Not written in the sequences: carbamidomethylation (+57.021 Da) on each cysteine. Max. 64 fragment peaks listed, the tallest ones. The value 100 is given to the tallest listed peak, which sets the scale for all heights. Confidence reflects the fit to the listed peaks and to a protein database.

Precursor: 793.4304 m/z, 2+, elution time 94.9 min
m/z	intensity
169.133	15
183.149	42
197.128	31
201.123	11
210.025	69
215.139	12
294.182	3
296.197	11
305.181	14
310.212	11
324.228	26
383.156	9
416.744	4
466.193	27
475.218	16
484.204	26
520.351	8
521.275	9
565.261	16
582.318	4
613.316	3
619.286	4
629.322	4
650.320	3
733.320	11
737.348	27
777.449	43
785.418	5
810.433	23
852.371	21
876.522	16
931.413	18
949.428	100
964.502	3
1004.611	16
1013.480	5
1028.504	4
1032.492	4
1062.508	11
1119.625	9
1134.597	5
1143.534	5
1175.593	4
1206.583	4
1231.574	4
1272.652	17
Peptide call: LTVPILPN(deam)SECTLK
Reliability: 99%
PTMs: deamidation on N8
Calculated monoisotopic mass: 1584.8433 Da
Intensity explained: 43%
Backbone bonds with an ion: 9 of 13
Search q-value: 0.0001
Protein: Coagulation factor VIIi (f7i, A0ABM3D8P3)
Organism: Salmo salar
Interpreted peaks:
197.128: b2-H2O
215.139: b2
296.197: b3-H2O
310.212: internal-VPI
324.228: internal-PIL
475.218: y8(2+)
521.275: y4
650.320: y5
737.348: y6
852.371: y7
931.413: y8-H2O
949.428: y8
1062.508: y9
1175.593: y10
1272.652: y11

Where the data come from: The material is from Salmo salar. Proteins were proteolysed with trypsin. The instrument used was Q Exactive.